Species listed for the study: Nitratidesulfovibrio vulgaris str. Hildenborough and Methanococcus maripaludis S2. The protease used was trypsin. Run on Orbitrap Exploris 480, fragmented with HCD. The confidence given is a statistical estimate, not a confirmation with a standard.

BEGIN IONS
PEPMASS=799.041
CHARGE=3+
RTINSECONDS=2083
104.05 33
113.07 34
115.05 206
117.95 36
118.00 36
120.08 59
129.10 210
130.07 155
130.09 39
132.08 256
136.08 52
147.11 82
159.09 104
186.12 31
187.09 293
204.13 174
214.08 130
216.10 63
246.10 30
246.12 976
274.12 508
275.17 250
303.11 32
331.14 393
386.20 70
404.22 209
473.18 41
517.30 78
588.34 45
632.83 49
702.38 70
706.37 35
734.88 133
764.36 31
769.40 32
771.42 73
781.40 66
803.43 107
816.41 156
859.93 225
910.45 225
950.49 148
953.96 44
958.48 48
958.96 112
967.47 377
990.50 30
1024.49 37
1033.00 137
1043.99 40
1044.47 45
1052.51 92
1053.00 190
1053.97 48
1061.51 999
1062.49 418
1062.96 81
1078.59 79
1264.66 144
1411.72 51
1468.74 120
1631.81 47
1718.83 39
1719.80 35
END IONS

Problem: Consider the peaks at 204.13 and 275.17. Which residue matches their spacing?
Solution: The gap is 71.04, which matches alanine (A), residue mass 71.04.

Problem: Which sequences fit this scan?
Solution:
1. SWGMNTSYGFGEKFTNAIEAGK (confident)

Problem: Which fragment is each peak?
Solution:
104.05	imm(M)
120.08	imm(F)
129.10	y1-H2O+
130.09	y1-NH3+
136.08	imm(Y)
147.11	y1+
159.09	imm(W)
186.12	y2-H2O+
204.13	y2+
216.10	NT internal
246.12	a2+
274.12	b2+
275.17	y3+
331.14	b3+
386.20	y4-H2O+
404.22	y4+
517.30	y5+
588.34	y6+
632.83	y12++
702.38	y7+
706.37	y13++
734.88	y14++
803.43	y8+
816.41	y15++
859.93	y16++
910.45	y17++
950.49	y9+
958.96	y18-NH3++
967.47	y18++
1024.49	y19-NH3++
1033.00	y19++
1053.00	y20-NH3++
1061.51	y20++
1078.59	y10+
1264.66	y12+
1411.72	y13+
1468.74	y14+
1631.81	y15+
1718.83	y16+

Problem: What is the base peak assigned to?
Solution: m/z 1061.51, ion y20++, the last 20 residues (GMNTSYGFGEKFTNAIEAGK), charge 2+.

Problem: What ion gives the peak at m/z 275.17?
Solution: The identity of the m/z 275.17 peak is y3+: the last 3 residues (AGK), charge 1+.